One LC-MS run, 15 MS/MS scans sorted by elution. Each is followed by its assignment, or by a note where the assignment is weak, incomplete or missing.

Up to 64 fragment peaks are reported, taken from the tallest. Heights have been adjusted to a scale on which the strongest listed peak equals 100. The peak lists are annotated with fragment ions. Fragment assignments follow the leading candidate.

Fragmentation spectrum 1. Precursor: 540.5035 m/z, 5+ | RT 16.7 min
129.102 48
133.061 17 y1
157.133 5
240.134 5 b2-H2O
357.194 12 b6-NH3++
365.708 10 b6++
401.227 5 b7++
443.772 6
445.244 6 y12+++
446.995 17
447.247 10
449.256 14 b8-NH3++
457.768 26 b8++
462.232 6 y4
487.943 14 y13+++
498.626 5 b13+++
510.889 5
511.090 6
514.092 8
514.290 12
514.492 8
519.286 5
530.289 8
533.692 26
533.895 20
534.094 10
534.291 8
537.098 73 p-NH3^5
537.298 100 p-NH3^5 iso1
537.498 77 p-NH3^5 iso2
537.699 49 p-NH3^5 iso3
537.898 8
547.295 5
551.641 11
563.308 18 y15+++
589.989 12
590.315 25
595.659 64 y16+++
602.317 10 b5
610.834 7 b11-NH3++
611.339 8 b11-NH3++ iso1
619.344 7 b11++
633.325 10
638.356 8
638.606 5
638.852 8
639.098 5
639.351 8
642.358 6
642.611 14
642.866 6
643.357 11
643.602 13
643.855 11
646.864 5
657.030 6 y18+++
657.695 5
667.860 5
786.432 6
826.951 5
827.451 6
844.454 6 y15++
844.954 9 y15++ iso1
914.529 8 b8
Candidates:
* KEESKKALPPEKKQNTGSKKSNKN: 0.90
Mods: none | Molecular formula: C114H200N36O39 | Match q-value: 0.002 | Source protein: Heterogeneous nuclear ribonucleoprotein U (HNRNPU, Q00839) | Order not shown by the fragments: K1-K5, P10-E11, Q14-K20, S21-K23

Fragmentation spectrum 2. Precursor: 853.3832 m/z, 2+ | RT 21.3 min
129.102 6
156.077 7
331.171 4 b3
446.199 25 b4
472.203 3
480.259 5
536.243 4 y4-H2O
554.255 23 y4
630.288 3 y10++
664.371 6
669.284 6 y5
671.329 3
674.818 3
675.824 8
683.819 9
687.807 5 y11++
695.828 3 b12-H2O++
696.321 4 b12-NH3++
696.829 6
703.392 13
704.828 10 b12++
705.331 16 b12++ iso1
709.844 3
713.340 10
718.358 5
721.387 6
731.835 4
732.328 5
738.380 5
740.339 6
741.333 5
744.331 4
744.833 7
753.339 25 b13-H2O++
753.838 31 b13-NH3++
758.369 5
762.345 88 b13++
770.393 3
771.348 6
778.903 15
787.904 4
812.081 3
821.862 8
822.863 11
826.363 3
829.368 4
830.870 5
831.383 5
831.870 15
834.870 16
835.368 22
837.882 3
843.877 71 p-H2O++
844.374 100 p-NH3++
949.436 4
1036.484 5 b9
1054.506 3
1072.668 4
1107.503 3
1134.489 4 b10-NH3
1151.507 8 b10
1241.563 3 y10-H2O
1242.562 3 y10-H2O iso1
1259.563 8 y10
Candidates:
* SSRDYPSSRDTRDY at M+1: 0.90
Mods: none | Molecular formula: C69H105N23O28 | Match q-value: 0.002 | Order not shown by the fragments: S1-R3, Y5-R9, T11-R12

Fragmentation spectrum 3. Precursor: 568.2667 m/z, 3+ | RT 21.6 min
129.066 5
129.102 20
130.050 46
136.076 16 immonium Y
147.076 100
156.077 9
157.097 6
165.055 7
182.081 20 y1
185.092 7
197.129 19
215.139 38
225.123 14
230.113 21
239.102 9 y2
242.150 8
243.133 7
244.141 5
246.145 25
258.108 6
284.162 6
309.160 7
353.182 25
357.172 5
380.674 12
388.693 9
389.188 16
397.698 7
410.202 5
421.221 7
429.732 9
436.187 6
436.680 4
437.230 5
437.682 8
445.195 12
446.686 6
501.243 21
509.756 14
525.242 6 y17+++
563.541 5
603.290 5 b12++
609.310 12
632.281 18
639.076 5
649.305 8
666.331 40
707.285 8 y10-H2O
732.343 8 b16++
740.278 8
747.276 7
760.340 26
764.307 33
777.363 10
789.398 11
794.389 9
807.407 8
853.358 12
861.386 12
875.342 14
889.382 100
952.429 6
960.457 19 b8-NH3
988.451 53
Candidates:
* QRQHGEQLGGGGSGGGGY at M+1: 0.60
* another sequence or form: 0.40

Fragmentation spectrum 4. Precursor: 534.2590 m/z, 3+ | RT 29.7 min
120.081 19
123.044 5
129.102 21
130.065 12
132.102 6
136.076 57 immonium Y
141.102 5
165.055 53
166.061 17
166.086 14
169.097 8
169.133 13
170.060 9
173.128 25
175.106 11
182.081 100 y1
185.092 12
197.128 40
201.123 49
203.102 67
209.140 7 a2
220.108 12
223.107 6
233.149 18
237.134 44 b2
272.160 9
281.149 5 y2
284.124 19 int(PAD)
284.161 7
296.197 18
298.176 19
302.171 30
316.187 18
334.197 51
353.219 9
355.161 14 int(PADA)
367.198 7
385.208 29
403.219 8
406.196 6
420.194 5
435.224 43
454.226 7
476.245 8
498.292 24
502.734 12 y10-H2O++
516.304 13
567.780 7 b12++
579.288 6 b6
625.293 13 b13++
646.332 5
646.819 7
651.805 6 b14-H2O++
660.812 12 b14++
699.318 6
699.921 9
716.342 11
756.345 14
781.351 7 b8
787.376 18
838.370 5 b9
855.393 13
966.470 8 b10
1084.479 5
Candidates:
* VHGGLDSN[+0.9840]GKPADAVY: 0.98
Mods: deamidation on N8 | Molecular formula: C69H105N19O25 | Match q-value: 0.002 | Source protein: Ras GTPase-activating protein-binding protein 1 (G3BP1, Q13283) | Order not shown by the fragments: V1-H2, G3-D6, S7-N8, P11-A12

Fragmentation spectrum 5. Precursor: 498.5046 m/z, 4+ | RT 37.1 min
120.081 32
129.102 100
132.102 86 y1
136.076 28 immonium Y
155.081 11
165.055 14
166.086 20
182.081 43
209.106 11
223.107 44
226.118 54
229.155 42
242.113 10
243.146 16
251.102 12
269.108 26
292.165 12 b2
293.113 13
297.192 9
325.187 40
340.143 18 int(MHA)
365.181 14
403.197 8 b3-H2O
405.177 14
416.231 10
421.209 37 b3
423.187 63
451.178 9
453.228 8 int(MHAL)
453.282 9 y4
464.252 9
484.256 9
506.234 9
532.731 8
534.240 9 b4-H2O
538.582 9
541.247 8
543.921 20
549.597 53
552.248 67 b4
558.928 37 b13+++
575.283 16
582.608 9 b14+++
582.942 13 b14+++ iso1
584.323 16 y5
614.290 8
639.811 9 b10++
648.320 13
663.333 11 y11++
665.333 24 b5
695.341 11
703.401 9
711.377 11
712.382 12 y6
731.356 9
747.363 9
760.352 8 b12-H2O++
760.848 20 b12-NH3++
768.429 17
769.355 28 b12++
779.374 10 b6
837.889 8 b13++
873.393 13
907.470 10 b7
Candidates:
* KYEMINKQNEQMHALL at M+1: 0.99
Mods: none | Molecular formula: C86H140N24O26S2 | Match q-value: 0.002 | Source protein: Eukaryotic translation initiation factor 3 subunit L (EIF3L, Q9Y262) | Order not shown by the fragments: K1-Y2, Q8-E10

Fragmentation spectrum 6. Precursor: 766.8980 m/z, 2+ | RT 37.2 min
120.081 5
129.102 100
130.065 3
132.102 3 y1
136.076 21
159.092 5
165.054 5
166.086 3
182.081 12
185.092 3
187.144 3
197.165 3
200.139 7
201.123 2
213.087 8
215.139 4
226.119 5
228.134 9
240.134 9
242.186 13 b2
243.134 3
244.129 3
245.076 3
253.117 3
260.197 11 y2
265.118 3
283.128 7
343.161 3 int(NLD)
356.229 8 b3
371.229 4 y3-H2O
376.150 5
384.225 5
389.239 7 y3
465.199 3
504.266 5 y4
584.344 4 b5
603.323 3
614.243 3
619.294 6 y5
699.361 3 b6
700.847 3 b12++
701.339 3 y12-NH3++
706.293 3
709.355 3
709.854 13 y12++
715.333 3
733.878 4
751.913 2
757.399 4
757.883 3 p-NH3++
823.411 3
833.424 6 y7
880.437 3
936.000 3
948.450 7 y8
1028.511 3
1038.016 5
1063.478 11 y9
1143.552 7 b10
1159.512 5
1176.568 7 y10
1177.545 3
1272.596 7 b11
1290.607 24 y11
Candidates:
* IKNLDDTIDDEKL at M+1: 0.99
Mods: none | Molecular formula: C65H110N16O26 | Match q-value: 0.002 | Order not shown by the fragments: T7-I8

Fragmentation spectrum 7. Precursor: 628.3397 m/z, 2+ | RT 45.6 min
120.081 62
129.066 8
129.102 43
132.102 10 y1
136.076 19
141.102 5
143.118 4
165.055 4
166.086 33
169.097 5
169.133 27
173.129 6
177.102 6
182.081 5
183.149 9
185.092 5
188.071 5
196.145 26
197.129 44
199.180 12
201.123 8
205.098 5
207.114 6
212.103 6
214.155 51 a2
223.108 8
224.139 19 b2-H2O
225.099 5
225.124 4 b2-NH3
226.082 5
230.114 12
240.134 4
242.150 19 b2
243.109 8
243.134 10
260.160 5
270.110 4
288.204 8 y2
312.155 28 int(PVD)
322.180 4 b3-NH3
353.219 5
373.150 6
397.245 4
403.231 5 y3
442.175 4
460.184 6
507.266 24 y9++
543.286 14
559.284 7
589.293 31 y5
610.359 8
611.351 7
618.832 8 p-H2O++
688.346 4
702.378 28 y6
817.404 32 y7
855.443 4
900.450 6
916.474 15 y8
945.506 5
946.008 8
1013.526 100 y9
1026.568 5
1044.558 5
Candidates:
* QLPVDIGEDRL at M+1: 0.99
Mods: none | Molecular formula: C54H91N15O19 | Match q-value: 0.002 | Source protein: Probable proline--tRNA ligase, mitochondrial (PARS2, Q7L3T8) | Order not shown by the fragments: Q1-L2, G7-E8

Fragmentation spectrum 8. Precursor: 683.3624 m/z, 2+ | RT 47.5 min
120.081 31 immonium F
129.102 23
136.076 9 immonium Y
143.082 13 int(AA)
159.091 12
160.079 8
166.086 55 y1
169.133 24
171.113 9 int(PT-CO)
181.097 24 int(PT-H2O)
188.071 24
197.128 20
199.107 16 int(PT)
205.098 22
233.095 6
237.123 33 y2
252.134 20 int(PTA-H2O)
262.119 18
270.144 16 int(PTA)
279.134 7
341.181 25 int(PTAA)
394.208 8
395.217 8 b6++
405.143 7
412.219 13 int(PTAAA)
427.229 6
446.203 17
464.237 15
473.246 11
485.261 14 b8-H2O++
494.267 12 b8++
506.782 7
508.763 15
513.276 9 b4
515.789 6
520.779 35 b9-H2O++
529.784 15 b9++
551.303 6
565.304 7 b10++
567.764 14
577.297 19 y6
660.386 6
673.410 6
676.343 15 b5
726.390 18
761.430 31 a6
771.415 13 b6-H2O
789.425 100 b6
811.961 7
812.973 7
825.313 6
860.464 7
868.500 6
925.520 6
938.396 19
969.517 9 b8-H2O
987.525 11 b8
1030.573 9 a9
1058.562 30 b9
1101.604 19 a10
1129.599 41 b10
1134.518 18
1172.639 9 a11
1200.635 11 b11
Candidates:
* ELNRYIPTAAAF: 0.99
Mods: none | Molecular formula: C63H96N16O18 | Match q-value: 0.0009 | Order not shown by the fragments: E1-R4, P7-T8

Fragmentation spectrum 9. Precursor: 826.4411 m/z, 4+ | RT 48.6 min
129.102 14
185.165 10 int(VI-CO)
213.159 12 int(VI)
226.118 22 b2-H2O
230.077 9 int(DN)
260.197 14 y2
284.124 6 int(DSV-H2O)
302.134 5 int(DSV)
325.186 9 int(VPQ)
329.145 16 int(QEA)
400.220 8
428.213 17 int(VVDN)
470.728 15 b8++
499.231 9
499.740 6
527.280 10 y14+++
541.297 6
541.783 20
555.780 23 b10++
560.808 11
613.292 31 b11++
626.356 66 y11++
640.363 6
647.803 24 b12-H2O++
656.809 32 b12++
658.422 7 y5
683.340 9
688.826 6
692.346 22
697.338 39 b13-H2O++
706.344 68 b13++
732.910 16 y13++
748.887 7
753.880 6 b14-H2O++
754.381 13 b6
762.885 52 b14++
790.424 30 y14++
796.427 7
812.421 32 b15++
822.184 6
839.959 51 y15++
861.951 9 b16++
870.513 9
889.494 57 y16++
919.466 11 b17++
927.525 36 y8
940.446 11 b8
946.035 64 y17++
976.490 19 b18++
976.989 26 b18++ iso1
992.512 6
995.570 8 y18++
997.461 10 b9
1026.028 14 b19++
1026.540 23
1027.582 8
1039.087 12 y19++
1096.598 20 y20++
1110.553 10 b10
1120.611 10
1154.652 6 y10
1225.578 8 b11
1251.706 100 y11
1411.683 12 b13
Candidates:
* KDRPQEADGIDSVIVVDNVPQVGPDRLEKL at M+1: 0.99
Mods: none | Molecular formula: C142H237N41O49 | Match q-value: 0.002 | Source protein: Eukaryotic translation initiation factor 3 subunit B (EIF3B, P55884) | Order not shown by the fragments: K1-E6, A7-D8, Q21-V22, G23-D25, R26-E28, K29-L30

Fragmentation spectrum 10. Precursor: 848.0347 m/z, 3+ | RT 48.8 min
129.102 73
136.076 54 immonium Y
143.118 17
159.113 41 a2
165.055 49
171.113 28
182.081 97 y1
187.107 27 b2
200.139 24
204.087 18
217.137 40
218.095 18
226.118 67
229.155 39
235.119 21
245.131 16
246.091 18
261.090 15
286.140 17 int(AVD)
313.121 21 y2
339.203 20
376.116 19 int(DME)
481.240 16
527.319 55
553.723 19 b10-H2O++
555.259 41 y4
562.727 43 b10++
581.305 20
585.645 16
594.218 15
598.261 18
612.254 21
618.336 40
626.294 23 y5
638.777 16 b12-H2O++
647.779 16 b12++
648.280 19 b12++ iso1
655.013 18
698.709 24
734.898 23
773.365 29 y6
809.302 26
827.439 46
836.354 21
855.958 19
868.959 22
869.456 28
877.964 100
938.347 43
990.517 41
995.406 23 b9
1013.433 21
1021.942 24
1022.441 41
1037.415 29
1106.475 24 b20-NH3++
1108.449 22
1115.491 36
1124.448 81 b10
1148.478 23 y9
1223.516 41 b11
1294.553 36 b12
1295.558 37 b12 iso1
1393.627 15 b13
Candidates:
* SVPHNESEDEVAVDMEFAKNMY at M+1: 0.99
Mods: none | Molecular formula: C108H161N27O40S2 | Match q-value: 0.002 | Source protein: Eukaryotic translation initiation factor 3 subunit F (EIF3F, O00303) | Order not shown by the fragments: S1-V2, P3-D9, D14-E16, K19-N20

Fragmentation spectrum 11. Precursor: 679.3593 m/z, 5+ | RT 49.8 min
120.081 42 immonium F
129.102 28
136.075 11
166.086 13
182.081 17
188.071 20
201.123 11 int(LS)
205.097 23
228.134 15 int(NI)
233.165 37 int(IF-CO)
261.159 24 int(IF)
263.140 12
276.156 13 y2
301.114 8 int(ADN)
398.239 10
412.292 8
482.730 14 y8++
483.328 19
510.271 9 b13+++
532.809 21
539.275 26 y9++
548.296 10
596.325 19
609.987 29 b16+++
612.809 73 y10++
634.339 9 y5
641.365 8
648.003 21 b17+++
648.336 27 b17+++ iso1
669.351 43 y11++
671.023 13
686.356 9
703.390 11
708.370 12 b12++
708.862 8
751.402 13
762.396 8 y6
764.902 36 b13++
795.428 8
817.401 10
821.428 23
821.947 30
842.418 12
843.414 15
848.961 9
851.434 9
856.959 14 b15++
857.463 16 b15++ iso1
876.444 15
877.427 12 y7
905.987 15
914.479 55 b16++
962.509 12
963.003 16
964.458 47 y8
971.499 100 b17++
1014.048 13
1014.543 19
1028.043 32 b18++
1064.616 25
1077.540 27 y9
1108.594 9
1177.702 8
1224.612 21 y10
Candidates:
* MDKNNVRRQATTIIADNIIFLSDQTKEKE at M+1: 0.99
Mods: none | Molecular formula: C144H243N43O49S | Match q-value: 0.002 | Source protein: Single-stranded DNA-binding protein, mitochondrial (SSBP1, Q04837) | Order not shown by the fragments: M1-T12, I14-A15, T25-E27, K28-E29

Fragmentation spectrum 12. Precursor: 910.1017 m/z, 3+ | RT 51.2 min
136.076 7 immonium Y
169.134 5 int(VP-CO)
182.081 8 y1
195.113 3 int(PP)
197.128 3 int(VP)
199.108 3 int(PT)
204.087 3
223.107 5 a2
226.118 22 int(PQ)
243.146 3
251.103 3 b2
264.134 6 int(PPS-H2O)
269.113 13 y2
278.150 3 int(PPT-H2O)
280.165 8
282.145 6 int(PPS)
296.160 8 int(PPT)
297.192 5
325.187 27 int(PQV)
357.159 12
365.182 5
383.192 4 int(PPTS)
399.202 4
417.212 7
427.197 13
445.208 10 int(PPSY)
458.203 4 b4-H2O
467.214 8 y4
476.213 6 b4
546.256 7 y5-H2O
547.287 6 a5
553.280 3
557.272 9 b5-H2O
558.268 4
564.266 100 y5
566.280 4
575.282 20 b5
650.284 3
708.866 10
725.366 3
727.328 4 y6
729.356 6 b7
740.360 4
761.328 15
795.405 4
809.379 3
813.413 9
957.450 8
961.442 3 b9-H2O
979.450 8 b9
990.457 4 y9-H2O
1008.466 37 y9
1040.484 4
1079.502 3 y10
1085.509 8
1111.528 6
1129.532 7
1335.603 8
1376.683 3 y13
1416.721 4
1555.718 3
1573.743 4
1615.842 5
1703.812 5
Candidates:
* SYPQVPGSYPM[+15.9949]QPVTAPPSYPPTSY at M+1: 0.85
* another sequence or form: 0.15
Mods: oxidation on M11 | Molecular formula: C126H179N27O39S | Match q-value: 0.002 | Source protein: RNA-binding protein EWS (EWSR1, Q01844) | Order not shown by the fragments: S1-Y2, P3-Q4, P6-G7, S8-Y9, P10-Q12, P13-T15, P17-S19, P22-T23

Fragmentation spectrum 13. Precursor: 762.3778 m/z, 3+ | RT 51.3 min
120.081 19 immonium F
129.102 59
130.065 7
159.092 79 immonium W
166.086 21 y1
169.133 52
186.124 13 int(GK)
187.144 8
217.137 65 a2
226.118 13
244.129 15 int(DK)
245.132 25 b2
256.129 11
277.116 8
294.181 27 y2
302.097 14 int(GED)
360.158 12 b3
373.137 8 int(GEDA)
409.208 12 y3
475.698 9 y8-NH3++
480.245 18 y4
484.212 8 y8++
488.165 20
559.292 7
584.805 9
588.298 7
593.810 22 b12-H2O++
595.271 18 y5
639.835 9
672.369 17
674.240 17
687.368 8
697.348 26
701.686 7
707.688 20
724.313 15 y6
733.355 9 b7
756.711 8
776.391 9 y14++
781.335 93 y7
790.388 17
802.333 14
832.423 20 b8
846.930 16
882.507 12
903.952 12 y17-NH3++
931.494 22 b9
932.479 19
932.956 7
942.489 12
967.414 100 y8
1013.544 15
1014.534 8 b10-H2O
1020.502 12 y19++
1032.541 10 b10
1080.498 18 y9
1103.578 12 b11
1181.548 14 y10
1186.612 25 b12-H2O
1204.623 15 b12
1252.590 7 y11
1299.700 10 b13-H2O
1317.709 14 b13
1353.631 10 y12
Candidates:
* LMDTSGKVVTATLWGEDADKF at M+1: 0.99
Mods: none | Molecular formula: C101H158N24O34S | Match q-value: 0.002 | Source protein: Replication protein A 70 kDa DNA-binding subunit (RPA1, P27694) | Order not shown by the fragments: L1-M2, T4-K7

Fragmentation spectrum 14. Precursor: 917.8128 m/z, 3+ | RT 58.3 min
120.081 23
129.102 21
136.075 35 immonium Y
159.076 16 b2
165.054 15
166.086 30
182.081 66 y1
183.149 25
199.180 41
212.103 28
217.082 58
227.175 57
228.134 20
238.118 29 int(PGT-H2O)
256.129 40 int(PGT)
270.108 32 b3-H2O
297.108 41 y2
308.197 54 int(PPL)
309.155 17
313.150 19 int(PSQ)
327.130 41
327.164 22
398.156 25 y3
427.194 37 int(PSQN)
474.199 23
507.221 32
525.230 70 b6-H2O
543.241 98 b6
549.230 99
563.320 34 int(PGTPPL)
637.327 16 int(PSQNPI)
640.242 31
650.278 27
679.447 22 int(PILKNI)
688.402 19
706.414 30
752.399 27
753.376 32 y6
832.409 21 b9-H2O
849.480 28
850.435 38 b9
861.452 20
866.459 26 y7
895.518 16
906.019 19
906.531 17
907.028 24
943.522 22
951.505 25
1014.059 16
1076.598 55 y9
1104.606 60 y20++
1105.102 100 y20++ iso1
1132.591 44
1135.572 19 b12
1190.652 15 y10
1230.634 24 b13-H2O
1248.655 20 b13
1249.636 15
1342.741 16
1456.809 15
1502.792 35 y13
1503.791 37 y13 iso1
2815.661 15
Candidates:
* ASEPGTPPLPTSLPSQNPILKNITDY at M+1: 0.80
* ASEPGTPPLPTSLPSQ[+0.9840]NPILKNITDY: 0.05
The 1 Da shift has two readings: isotope or deamidation.
Source protein: Serrate RNA effector molecule homolog (SRRT, Q9BXP5)

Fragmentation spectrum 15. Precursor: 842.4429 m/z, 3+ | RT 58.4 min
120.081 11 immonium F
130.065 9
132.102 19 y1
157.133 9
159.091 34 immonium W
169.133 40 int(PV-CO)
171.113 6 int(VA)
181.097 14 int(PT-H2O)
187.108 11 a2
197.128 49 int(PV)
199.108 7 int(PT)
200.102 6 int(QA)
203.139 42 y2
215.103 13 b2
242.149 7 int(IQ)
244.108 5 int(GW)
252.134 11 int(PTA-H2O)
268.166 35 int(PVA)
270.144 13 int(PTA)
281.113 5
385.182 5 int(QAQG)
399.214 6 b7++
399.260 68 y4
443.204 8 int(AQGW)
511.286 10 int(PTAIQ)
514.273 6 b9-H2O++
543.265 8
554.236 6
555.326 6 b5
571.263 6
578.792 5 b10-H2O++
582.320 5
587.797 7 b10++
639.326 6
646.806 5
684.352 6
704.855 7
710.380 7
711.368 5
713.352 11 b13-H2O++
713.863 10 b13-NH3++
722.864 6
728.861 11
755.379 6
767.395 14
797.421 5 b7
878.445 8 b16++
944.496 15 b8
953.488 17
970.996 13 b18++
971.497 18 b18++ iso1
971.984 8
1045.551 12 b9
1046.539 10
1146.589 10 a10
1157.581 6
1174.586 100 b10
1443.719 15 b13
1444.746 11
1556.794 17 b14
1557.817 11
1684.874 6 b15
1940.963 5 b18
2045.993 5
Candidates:
* DVIARQNFTEPTAIQAQGWPVAL: 0.99
Mods: none | Molecular formula: C114H177N31O34 | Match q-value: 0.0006 | Source protein: Probable ATP-dependent RNA helicase DDX5 (DDX5, P17844) | Order not shown by the fragments: D1-V2, I3-R5, Q6-N7, P11-A13, Q17-G18, P20-V21

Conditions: The sample was obtained from Homo sapiens. The sample: strain: HEK 293T; extract: chymotrypsin digest. Digest: chymotrypsin. Fragmentation was carried out by HCD, with Q Exactive as the instrument.